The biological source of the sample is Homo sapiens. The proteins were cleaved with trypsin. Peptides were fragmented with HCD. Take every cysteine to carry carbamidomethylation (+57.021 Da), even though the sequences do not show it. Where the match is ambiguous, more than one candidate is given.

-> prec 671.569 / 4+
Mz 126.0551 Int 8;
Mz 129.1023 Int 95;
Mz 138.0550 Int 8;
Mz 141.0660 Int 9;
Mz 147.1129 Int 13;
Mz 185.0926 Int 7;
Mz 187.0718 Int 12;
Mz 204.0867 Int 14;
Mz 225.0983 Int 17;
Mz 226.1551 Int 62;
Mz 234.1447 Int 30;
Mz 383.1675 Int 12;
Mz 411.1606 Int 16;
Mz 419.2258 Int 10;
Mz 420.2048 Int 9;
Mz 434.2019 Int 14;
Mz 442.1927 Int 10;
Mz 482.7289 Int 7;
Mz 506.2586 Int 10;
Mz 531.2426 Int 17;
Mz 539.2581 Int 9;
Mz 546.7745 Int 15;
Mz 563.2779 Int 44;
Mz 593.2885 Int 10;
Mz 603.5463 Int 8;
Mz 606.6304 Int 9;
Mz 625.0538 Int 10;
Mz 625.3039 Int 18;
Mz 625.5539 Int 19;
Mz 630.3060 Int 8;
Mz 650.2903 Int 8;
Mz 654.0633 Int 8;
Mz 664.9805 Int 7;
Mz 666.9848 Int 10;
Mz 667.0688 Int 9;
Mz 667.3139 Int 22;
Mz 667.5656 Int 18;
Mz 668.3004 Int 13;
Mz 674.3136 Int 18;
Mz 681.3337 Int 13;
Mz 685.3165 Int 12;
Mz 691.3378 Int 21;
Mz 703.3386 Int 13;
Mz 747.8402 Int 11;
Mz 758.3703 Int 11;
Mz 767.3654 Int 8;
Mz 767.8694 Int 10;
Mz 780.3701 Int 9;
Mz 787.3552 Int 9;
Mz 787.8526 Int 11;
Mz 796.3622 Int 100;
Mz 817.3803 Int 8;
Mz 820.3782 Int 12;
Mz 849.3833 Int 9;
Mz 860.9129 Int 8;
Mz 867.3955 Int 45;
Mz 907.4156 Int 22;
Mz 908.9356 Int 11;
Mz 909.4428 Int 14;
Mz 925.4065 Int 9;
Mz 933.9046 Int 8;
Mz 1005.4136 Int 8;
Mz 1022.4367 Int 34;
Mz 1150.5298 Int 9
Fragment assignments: {"y1 +K": 147.1129, "y2 +S": 234.1447, "y4 +GQ": 419.2258, "y5 +S": 506.2586, "y6 +G": 563.2779, "y7 +Q": 691.3378, "y8 +E": 820.3782, "y9 +S": 907.4156, "y10 +D": 1022.4367, "y11 +K": 1150.5298, "y14(2+) +SEQ": 747.8402, "y15(3+) +P": 531.2426, "y17(2+) +PK": 908.9356, "y21(3+)": 758.3703, "y23(4+) +SH": 625.0538, "b2 +AD": 187.0718, "b4 +SH": 411.1606, "b5 +K": 539.2581, "b6 +E": 668.3004, "b7 +Q": 796.3622, "b8 +A": 867.3955, "b8(2+)": 434.2019, "b9(2+) +P": 482.7289, "b10(2+) +K": 546.7745, "b13(2+) +PSE": 703.3386, "b14(2+) +Q": 767.3654, "b18(3+)": 664.9805, "b23(3+)": 817.3803, "y1-H2O": 129.1023, "y7-NH3": 674.3136, "y10-NH3": 1005.4136, "y15-H2O(2+)": 787.3552, "y15-NH3(2+)": 787.8526, "b6-H2O": 650.2903, "b8-H2O": 849.3833, "b12-NH3(2+)": 630.3060, "a4": 383.1675, "precursor-H2O(4+)": 667.0688, "precursor-NH3(4+)": 667.3139, "PS internal": 185.0926, "SH internal": 225.0983, "PK internal": 226.1551, "PSEQ internal": 442.1927, "PSEQKD internal": 685.3165, "y23(4+) iso1": 625.3039, "y23(4+) iso2": 625.5539, "precursor-NH3(4+) iso1": 667.5656, "b14(2+) iso1": 767.8694, "y17(2+) iso1": 909.4428}
Top candidate: ADSHKEQAPKPSEQKDSEQGSGQSK
Confidence in the match: 99%
PTMs: none
Calculated mass: 2682.2481 Da
Backbone bonds with an ion: 20 of 24
Order not fixed by the main ion series: A1-D2, S3-H4, S12-E13, G22-Q23